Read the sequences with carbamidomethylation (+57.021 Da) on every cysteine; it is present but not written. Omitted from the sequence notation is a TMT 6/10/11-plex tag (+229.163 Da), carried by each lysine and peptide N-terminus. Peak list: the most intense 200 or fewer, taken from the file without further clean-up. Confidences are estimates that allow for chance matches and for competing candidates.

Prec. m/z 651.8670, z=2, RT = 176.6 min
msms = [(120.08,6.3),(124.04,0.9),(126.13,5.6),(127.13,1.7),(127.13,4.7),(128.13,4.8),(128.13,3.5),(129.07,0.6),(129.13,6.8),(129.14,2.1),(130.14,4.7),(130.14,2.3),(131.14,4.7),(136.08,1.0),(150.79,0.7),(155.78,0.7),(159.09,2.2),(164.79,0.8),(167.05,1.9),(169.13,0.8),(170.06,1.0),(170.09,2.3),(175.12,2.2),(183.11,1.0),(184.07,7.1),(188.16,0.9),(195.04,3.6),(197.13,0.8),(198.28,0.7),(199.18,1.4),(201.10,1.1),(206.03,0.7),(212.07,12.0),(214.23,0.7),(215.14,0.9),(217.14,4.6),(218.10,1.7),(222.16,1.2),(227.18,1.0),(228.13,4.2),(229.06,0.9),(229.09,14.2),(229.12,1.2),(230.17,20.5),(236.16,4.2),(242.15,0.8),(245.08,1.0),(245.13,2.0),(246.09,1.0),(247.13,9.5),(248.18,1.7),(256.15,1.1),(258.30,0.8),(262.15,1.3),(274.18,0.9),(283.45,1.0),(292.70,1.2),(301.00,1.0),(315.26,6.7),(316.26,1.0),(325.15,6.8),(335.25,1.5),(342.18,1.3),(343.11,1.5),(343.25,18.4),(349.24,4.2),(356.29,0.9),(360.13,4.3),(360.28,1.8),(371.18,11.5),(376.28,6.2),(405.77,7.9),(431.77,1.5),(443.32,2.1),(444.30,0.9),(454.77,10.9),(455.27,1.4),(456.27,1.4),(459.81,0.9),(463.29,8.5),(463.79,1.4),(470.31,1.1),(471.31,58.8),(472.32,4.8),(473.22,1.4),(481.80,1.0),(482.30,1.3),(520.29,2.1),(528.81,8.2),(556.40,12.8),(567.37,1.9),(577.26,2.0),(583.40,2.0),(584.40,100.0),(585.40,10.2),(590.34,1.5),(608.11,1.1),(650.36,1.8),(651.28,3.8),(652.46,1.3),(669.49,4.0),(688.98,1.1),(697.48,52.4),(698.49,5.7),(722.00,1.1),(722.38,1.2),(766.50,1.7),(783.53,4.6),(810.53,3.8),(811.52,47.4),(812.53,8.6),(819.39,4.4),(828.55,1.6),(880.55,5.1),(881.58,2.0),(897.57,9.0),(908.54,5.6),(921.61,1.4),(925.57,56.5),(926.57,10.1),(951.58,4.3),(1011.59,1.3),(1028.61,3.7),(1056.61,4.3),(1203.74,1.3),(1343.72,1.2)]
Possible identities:
1) IQLINNMLD [99%]
Modified residues: only the fixed ones | Formula: C54[13C]4H100N13[15N]O17S | Error: -1.7 ppm | Intensity explained: 74% | Bond coverage: 7 of 8 | Protein: Phosphoglycerate kinase 1 (PGK1, P00558) | Residues: 221-229 | Protein's organism: Homo sapiens | Measured neutral mass: 1301.719 Da
Explained peaks: tag reporter 126.13 | tag reporter 127.13 | tag reporter 127.13 | tag reporter 128.13 | tag reporter 128.13 | tag reporter 129.13 | tag reporter 129.14 | tag reporter 130.14 | tag reporter 130.14 | tag reporter 131.14 | internal-LI-CO 199.18 | internal-NN-CO 201.10 | internal-ML-CO 217.14 | internal-NM-CO 218.10 | internal-LI 227.18 | internal-IN 228.13 | internal-NN 229.09 | y2-H2O 229.12 | tag ion 230.17 | internal-QL 242.15 | internal-ML 245.13 | internal-NM 246.09 | y2 247.13 | a1 315.26 | a1 isotope 316.26 | internal-INN 342.18 | b1 343.25 | internal-NNM 360.13 | a2 443.32 | b2 471.31 | b2 isotope 472.32 | internal-INNM 473.22 | a3 556.40 | b3-NH3 567.37 | b3 584.40 | b3 isotope 585.40 | a4 669.49 | b4 697.48 | b4 isotope 698.49 | a5 783.53 | b5 811.52 | b5 isotope 812.53 | a6 897.57 | b6-NH3 908.54 | b6 925.57 | b6 isotope 926.57 | a7 1028.61 | b7 1056.61

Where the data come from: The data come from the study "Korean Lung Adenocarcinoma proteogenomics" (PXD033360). The sample derives from Homo sapiens. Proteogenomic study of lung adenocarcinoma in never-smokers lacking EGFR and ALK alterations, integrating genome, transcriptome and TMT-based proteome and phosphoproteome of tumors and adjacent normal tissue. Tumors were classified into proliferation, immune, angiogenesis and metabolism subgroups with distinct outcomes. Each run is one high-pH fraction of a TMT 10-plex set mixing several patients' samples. Experimental condition: material: lung tissue; clinical group: never-smoker lung adenocarcinoma without EGFR or ALK alteration; extract: tryptic peptides, high-pH reversed-phase fraction, global proteome; fraction: 15. The digest was prepared with trypsin. How were the spectra acquired? On Q Exactive, using HCD.